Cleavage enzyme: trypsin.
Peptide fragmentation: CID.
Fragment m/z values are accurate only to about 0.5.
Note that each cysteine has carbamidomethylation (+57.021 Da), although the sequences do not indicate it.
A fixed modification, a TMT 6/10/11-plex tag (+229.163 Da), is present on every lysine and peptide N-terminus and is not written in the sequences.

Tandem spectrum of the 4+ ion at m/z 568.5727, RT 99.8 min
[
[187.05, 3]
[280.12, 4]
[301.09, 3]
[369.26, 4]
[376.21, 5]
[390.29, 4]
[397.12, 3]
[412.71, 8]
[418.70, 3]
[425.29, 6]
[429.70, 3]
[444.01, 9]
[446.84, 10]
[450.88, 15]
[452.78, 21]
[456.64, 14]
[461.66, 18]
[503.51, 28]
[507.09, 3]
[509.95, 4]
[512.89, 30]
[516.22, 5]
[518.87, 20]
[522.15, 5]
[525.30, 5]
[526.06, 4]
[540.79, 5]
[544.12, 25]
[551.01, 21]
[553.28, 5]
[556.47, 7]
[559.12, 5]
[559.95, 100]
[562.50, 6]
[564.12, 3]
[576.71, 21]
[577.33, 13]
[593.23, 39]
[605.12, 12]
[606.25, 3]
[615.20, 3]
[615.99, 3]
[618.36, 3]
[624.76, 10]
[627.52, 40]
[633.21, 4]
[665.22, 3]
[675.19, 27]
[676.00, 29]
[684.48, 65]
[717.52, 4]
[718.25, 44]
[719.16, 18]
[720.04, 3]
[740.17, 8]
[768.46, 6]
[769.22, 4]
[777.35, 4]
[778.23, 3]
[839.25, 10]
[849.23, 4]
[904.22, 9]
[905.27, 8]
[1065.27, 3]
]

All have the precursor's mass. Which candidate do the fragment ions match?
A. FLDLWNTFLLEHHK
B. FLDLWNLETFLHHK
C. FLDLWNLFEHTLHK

Select A (FLDLWNTFLLEHHK). Compare the matched b and y ions: 16 for A, 12 for B and 12 for C.

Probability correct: 0.99
Peak identities:
559.95,b7^2+
684.48,y9^2+
718.25,b4
627.52,y8^2+
512.89,y2
675.19,y9-H2O^2+
576.71,y7^2+
551.01,b7-H2O^2+
452.78,b5^2+
719.16,b4 M+1
456.64,y9^3+
605.12,b3
446.84,y5^2+
624.76,b8-H2O^2+
904.22,b5
376.21,y1
777.35,y10^2+
633.21,y3-NH3
606.25,b3 M+1